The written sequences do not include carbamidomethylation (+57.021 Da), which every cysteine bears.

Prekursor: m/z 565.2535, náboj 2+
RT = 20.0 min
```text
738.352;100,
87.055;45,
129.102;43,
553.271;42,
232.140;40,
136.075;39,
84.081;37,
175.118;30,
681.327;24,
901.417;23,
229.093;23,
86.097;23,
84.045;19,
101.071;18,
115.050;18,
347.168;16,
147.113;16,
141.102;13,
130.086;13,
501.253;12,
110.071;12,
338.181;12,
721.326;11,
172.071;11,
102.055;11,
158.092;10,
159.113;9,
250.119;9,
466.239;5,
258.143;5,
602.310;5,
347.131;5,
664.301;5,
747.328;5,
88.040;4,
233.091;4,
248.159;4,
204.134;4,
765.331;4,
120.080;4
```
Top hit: GGNYGQSQYR (prob. 99%)
Elemental formula: C47H68N16O17 | Theoretical neutral mass: 1128.4948 Da | Error: -2.1 ppm | Backbone bonds with an ion: 8 of 9 | From protein: EPS8 (MEDL_2299, A0A8S3PRT9) | Position in protein: 708-717 | Measured neutral mass: 1128.492 Da | Residues whose order the peaks leave open: none
Interpreted peaks:
* 175.118 = y(1)
* 338.181 = y(2)
* 466.239 = y(3)
* 553.271 = y(4)
* 681.327 = y(5)
* 738.352 = y(6)
* 901.417 = y(7)
* 115.050 = b(2)
* 229.093 = b(3)
* 158.092 = y(1)-NH3
* 664.301 = y(5)-NH3
* 721.326 = y(6)-NH3
* 87.055 = a(2)
* 172.071 = internal-GN
* 84.045 = imm Q-NH3
* 101.071 = imm Q
* 136.075 = imm Y

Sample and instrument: The specimen is from Mytilus edulis. The sample: material: digestive gland mitochondria; extract: phosphoprotein enrichment; treatment: hypoxia-reoxygenation (10 min anoxia, 15 min reoxygenation). Enzyme: trypsin. Data acquired on Q Exactive.